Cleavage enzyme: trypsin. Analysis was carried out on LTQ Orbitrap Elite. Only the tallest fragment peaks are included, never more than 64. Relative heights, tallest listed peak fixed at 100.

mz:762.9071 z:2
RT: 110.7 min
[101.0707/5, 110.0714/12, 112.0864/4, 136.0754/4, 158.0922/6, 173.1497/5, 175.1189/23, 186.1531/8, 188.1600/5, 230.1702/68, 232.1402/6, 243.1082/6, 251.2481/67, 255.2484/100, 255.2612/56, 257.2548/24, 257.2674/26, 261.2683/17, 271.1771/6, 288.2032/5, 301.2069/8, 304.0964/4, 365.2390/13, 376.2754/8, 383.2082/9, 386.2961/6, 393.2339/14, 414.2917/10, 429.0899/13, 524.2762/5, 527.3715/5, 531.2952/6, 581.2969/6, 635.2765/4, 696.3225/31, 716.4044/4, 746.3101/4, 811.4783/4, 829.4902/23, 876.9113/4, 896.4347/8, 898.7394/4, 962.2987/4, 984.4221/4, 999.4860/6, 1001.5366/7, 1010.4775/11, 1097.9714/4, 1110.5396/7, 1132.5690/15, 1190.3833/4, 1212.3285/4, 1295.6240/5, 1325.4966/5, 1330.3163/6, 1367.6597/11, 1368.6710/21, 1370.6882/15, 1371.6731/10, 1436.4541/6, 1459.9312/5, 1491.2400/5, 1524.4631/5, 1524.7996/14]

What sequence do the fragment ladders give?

The 2+ precursor at m/z 762.9071 corresponds to a neutral mass of 1523.800 Da.

y-ion series, C-terminus onward, starting at 19.018 (water plus a proton):
y1 175.1189: +156.1011 = R
y2 288.2032: +113.0843 = L/I
y(n) 716.4044: +428.2012 = an unassigned stretch
y(n) 829.4902: +113.0858 = L/I
y(n) 1001.5366: +172.0464 = a gap that could be D + G
y(n) 1132.5690: +131.0324 = M
What is left from the last y ion to MH+: 392.24 = Y with the terminal +229.16

b ladder from the N-terminus, baseline proton = 1.007:
b1 393.2339: +392.2266 = Y with the terminal +229.16
b2 524.2762: +131.0423 = M
b3 581.2969: +57.0207 = G
b4 696.3225: +115.0256 = D
b6 896.4347: +200.1122 = a gap that could be L/I + S, or T + V
b(n) 1010.4775: +114.0428 = tentatively N, or G + G

From b 896.4347, y 716.4044 and the neutral mass: 87.02 = S
From b 1010.4775, y 288.2032 and the neutral mass: 227.13 = a gap that could be A + R, or L/I + N, or Q + V

Result: (tmt)-YMGDLS[114.0428][227.13]LR, incomplete where a mass is shown. Any L could be I.

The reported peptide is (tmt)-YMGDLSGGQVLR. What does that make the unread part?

GG weighs 114.043, for the gap of 114.0428.
QV weighs 227.127, for the gap of 227.13.
Its calculated mass is 1523.797 Da, and the precursor gives 1523.800.

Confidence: 99%
Annotation: imm Q (101.0707) | imm R-NH3 (112.0864) | imm Y (136.0754) | y1-NH3 (158.0922) | y1 (175.1189) | cleaved tag (230.1702) | int GGQ (243.1082) | y2-NH3 (271.1771) | y2 (288.2032) | int MGD (304.0964) | a1 (365.2390) | b1 (393.2339) | b2 (524.2762) | b3 (581.2969) | b4 (696.3225) | y7 (716.4044) | y8-H2O (811.4783) | y8 (829.4902) | b6 (896.4347) | y10 (1001.5366) | b8 (1010.4775) | y11 (1132.5690) | precursor (1524.7996)